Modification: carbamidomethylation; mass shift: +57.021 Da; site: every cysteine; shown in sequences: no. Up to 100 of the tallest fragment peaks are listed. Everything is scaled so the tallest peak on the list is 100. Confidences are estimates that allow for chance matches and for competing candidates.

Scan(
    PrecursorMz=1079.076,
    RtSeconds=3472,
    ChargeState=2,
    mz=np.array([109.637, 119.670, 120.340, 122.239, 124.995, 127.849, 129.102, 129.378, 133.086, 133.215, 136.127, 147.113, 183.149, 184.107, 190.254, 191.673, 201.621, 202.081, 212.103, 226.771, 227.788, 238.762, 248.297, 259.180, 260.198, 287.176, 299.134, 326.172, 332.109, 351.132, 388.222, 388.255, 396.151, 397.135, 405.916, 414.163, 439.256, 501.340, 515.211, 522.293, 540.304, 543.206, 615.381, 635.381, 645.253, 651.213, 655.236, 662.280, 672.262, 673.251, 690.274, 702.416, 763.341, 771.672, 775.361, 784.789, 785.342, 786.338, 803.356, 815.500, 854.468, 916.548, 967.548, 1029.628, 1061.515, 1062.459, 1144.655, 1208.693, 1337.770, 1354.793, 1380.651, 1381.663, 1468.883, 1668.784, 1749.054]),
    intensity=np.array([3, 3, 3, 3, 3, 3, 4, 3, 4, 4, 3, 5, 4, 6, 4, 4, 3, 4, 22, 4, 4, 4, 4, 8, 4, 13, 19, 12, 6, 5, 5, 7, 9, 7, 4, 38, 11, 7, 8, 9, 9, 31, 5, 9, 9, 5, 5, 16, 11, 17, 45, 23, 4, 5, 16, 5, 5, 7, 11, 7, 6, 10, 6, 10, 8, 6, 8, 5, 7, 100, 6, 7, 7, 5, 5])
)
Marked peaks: {"129.102": "y1-H2O+", "147.113": "y1+", "184.107": "a2+", "202.081": "internal NS", "212.103": "b2+", "260.198": "y2+", "299.134": "b3+", "326.172": "internal PID", "332.109": "internal SDE", "388.255": "y4+", "396.151": "b4-H2O+", "397.135": "b4-NH3+", "414.163": "b4+", "439.256": "internal IPID", "501.340": "y5+", "515.211": "a5+", "540.304": "internal PIDIT", "543.206": "b5+", "615.381": "y6+", "662.280": "a6+", "672.262": "b6-H2O+", "673.251": "b6-NH3+", "690.274": "b6+", "702.416": "y7+", "775.361": "a7+", "785.342": "b7-H2O+", "786.338": "b7-NH3+", "803.356": "b7+", "815.500": "y8+", "916.548": "y9+", "1029.628": "y10+", "1144.655": "y11+", "1337.770": "y13-NH3+", "1354.793": "y13+"}
Sequence: PNSDEFIPIDITISNLGALK, probability 0.99
Mods: none
Chemical formula: C97H157N23O32
Theoretical neutral mass: 2156.1365 Da
Share of listed intensity explained: 71%
Backbone bonds with an ion: 16 of 19
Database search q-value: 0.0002
Measured neutral mass: 2156.137 Da
Peptide ends: one end was not made by the enzyme
Stretches of unproven order: P1-N2, P8-I9, G17-A18

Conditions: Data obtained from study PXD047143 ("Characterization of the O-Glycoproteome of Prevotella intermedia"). Species: Prevotella intermedia ATCC 25611 = DSM 20706. Conditions of this sample: strain: ATCC 25611. For digestion, trypsin was used. Which instrument? Orbitrap Fusion Lumos.